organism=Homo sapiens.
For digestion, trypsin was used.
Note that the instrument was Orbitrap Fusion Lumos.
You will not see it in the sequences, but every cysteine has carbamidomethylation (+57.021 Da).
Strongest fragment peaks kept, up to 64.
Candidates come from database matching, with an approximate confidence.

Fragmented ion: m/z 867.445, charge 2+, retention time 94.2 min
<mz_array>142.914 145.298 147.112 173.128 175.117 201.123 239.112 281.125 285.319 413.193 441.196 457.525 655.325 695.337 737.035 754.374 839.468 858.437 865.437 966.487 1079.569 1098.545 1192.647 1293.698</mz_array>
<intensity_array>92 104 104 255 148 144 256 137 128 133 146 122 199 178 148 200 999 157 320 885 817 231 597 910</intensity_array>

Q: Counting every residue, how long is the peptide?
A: Peptide length = 15 residues.

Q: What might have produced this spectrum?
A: MATHTLITGLEEYVR (confident)

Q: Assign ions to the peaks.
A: [(175.117, "y1+"), (239.112, "int(TH)"), (413.193, "a4+"), (441.196, "b4+"), (655.325, "b6+"), (695.337, "y5+"), (858.437, "precursor-H2O++"), (865.437, "y7+"), (966.487, "y8+"), (1079.569, "y9+"), (1192.647, "y10+"), (1293.698, "y11+")]

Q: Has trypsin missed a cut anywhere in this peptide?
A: None.

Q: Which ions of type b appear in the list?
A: b4 and b6.